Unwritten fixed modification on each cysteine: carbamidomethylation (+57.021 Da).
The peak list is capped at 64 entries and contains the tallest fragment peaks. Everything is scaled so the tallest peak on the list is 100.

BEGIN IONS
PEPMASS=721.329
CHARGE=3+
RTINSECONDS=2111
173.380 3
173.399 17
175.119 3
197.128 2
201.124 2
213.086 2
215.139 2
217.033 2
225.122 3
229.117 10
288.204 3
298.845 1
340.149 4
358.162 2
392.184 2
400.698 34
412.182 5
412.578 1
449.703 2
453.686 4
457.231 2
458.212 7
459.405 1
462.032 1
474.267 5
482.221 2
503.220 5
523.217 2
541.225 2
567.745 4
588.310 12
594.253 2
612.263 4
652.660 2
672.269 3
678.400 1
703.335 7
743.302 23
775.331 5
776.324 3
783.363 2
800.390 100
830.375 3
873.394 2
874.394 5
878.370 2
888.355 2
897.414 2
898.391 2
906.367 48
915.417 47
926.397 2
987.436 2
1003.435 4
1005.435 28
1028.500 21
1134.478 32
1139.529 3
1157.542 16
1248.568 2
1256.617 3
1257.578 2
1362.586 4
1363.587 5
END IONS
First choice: MPGAADEAYVEIDPDNGEIR (confidence 99%)
Elemental formula: C91H140N24O35S
Bonds covered: 12 of 19
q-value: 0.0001
Taxon: Ferrimicrobium acidiphilum
Order taken from the database: M1-E7, G17-E18
Identified fragments: 175.119 (y1+) | 288.204 (y2+) | 474.267 (y4+) | 588.310 (y5+) | 703.335 (y6+) | 800.390 (y7+) | 400.698 (y7++) | 915.417 (y8+) | 458.212 (y8++) | 1028.500 (y9+) | 1157.542 (y10+) | 1256.617 (y11+) | 672.269 (b7+) | 743.302 (b8+) | 906.367 (b9+) | 1005.435 (b10+) | 1134.478 (b11+) | 1362.586 (b13+) | 783.363 (y7-NH3+) | 392.184 (y7-NH3++) | 897.414 (y8-H2O+) | 898.391 (y8-NH3+) | 449.703 (y8-NH3++) | 1139.529 (y10-H2O+) | 888.355 (b9-H2O+) | 878.370 (a9+) | 201.124 (internal VE-CO) | 213.086 (internal DP) | 229.117 (internal VE) | 340.149 (internal EID-H2O) | 358.162 (internal EID) | 412.182 (internal PGAAD) | 457.231 (internal VEID) | 541.225 (internal PGAADE) | 1363.587 (b13+ 13C)

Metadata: Sample species: Ferrimicrobium acidiphilum DSM 19497. Experimental condition: run type: fraction series; strain: DSM 19497; material: cells; fraction: basic reverse phase fraction 04. Proteolytic enzyme: trypsin. Recorded with HCD fragmentation (instrument: Orbitrap Fusion).